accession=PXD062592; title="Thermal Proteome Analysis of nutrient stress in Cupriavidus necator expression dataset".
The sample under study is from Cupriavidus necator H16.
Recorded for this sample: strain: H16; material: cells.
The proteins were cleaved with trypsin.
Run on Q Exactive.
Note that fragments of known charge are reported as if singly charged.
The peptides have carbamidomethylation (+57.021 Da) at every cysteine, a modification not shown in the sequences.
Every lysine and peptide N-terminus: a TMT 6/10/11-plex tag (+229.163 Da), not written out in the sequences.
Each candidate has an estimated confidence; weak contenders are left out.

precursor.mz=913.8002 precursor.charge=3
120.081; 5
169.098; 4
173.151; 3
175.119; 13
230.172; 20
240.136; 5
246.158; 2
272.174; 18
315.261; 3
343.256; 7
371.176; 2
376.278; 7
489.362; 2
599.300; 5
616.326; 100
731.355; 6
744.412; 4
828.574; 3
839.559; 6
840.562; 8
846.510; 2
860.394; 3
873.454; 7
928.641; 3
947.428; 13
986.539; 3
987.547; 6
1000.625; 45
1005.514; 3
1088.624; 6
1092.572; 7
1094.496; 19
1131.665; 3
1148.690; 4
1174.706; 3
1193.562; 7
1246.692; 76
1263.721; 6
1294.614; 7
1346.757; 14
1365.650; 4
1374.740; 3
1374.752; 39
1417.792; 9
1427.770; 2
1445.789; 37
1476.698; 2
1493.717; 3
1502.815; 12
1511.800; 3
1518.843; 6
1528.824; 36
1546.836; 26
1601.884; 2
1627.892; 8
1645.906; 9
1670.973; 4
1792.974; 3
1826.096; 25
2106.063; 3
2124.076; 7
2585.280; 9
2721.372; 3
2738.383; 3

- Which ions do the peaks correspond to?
  120.081 = imm F | 169.098 = internal-PA | 175.119 = y1 | 230.172 = cleaved tag | 240.136 = internal-PAA | 246.158 = y2 | 315.261 = a1 | 343.256 = b1 | 371.176 = internal-PAAM | 599.300 = y6-NH3 | 616.326 = y6 | 731.355 = y7 | 828.574 = b3 | 860.394 = y8 | 947.428 = y9 | 1000.625 = b5 | 1094.496 = y10 | 1131.665 = b6 | 1193.562 = y11 | 1246.692 = b7 | 1294.614 = y12 | 1346.757 = a8 | 1365.650 = y13 | 1374.740 = b8 | 1417.792 = a9 | 1427.770 = b9-H2O | 1445.789 = b9 | 1476.698 = y14-NH3 | 1493.717 = y14 | 1518.843 = a10 | 1528.824 = b10-H2O | 1546.836 = b10 | 1627.892 = b11-H2O | 1645.906 = b11 | 1792.974 = b12 | 2106.063 = b15-H2O | 2124.076 = b15

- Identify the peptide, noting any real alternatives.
  LKQGDMDQATVFSEDPAAMAR
Probability: 0.99

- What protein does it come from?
  1-(5-phosphoribosyl)-5-[(5-phosphoribosylamino)methylideneamino] imidazole-4-carboxamide isomerase (hisA, Q0K692), residues 17 to 37.

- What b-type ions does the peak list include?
  b1, b3, b5, b6, b7, b8, b9, b10, b11, b12 and b15.

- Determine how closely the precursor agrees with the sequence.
  We calculate m/z 913.7997, so the error is +0.5 ppm.